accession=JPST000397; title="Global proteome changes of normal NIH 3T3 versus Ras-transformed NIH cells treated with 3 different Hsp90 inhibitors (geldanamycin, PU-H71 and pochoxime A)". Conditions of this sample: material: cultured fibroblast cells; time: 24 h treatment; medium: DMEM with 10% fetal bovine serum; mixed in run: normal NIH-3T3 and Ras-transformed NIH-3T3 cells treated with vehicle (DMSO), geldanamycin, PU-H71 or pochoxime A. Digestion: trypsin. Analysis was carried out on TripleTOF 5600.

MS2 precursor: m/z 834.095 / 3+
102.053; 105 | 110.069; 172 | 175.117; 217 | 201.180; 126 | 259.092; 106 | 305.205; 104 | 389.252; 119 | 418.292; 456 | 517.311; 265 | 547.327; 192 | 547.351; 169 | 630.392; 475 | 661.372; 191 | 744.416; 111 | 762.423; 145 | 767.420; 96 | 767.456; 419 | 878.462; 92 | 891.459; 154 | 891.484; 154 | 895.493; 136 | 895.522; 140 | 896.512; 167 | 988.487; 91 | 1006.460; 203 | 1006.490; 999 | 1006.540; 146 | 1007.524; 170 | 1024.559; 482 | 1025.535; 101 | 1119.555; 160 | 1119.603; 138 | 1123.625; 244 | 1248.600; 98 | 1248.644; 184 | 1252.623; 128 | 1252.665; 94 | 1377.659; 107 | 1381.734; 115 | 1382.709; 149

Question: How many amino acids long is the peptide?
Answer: The peptide has 18 residues.

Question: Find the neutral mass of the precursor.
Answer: 2499.263 Da. Working: subtract the proton mass 1.00728 from the m/z, then multiply by 3.

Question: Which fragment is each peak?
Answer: 175.117 is y1 +R, 389.252 is y3 +TI, 517.311 is y4 +Q, 630.392 is y5 +I, 767.456 is y6 +H, 895.522 is y7 +Q, 1024.559 is y8 +E, 1123.625 is y9 +V, 1252.665 is y10 +E, 1381.734 is y11 +E, 418.292 is b1 +(itraq8)-L, 661.372 is b3 +EN, 762.423 is b4 +T, 891.484 is b5 +E, 1006.490 is b6 +D, 1119.603 is b7 +I, 1248.644 is b8 +E, 1377.659 is b9 +E, 1006.540 is y8-H2O, 1007.524 is y8-NH3, 744.416 is b4-H2O, 988.487 is b6-H2O, 259.092 is EE internal, 110.069 is imm. H

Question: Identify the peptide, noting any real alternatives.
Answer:
1) (itraq8)-LENTEDIEEVEQHIQTIR: 0.99